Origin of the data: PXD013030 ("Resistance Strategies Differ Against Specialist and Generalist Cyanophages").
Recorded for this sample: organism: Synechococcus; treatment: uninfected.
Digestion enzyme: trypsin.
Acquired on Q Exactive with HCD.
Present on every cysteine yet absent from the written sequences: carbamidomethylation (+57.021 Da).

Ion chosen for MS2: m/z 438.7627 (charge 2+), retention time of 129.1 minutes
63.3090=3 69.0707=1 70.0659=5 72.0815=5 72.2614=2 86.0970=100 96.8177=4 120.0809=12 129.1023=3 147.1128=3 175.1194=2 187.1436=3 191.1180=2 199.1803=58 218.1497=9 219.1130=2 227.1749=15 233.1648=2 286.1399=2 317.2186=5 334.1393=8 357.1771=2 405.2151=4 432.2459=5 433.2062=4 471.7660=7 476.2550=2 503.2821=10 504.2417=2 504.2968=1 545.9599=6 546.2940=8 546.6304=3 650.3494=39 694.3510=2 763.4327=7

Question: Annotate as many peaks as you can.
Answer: 147.1128 y1; 218.1497 y2; 317.2186 y3; 432.2459 y4; 503.2821 y5; 650.3494 y6; 763.4327 y7; 227.1749 b2; 129.1023 y1-18; 199.1803 a2; 191.1180 int(FA-28); 219.1130 int(FA); 286.1399 int(ADV); 334.1393 int(FAD); 357.1771 int(ADVA); 433.2062 int(FADV); 72.0815 immonium V; 86.0970 immonium L/I; 120.0809 immonium F

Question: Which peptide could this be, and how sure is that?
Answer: LLFADVAK
Posterior probability: 0.99

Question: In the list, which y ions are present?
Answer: y1, y2, y3, y4, y5, y6 and y7.

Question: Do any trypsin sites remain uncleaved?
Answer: Zero missed sites.